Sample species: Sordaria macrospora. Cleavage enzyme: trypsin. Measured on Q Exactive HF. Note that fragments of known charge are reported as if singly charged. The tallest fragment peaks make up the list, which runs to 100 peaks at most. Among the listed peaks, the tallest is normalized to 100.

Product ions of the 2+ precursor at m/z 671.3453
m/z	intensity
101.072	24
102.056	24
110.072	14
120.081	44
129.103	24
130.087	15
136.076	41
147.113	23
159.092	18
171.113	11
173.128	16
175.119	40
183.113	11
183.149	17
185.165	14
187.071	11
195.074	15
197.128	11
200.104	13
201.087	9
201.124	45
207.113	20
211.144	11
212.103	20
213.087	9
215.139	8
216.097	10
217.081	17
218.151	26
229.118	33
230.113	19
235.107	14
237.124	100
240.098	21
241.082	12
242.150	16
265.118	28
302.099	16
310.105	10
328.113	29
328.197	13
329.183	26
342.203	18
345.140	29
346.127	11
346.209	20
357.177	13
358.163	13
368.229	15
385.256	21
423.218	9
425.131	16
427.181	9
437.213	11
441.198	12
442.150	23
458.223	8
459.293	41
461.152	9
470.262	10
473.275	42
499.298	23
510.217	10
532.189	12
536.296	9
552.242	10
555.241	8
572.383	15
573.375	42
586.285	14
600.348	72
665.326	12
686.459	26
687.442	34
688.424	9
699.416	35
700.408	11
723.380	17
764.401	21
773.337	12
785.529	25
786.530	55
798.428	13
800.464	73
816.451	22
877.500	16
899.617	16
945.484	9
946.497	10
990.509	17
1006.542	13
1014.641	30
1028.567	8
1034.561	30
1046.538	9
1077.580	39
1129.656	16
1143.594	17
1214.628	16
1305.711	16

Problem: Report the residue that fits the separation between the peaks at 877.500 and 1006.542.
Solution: Delta = 129.042; match: glutamate (E) (residue mass 129.043).

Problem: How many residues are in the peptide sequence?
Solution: Residue count: 11.

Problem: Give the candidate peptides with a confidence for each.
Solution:
1. TYAELDILFEK 0.90

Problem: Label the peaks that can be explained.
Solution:
102.06 Imm-E
120.08 Imm-F
129.10 y1-H2O
130.09 y1-NH3
136.08 Imm-Y
147.11 y1
237.12 a2
265.12 b2
423.22 y3
877.50 y7
1006.54 y8
1077.58 y9

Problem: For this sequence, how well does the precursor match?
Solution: From the calculated m/z, 671.3505, an error of -7.7 ppm follows.